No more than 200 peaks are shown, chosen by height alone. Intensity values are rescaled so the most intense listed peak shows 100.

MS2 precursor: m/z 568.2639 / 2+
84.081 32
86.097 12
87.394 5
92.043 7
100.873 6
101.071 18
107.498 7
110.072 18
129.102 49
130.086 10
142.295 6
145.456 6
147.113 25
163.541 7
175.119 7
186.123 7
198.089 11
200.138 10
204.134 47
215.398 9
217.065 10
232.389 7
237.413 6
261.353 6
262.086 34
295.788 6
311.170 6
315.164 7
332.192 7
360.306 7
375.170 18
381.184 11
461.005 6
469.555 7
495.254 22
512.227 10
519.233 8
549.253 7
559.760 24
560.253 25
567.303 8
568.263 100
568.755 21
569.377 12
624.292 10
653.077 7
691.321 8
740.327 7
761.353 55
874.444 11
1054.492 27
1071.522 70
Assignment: M[Oxidation]NLHEYQGK, probability 99%
Modified residues: oxidation on M1
Elemental formula: C48H74N14O16S
Explained intensity: 63%
Cleavages seen: 7 of 8
Species: Pseudomonas aeruginosa
Precursor neutral mass: 1134.513 Da
Order taken from the database: M1-N2
Peaks accounted for: precursor^2 568.26; y6 761.35; y1-H2O 129.10; y2 204.13; b2 262.09; immonium K-NH3 84.08; y1 147.11; precursor-NH3^2 559.76; y4 495.25; immonium H 110.07; immonium Q 101.07; b3 375.17; immonium L/I 86.10; y6^2 381.18; y7 874.44; b2-CH4SO 198.09; y5 624.29; y1-NH3 130.09; b4 512.23; y2-H2O 186.12; y3 332.19; y3-NH3 315.16; b3-CH4SO 311.17

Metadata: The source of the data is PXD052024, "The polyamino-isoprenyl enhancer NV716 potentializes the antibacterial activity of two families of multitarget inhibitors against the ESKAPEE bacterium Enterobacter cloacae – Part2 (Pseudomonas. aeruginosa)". This one is from Pseudomonas aeruginosa BWHPSA046. Protease used: trypsin. Acquisition was done on Q Exactive Plus. Fragment peaks have been charge-reduced to 1+ wherever their charge could be determined.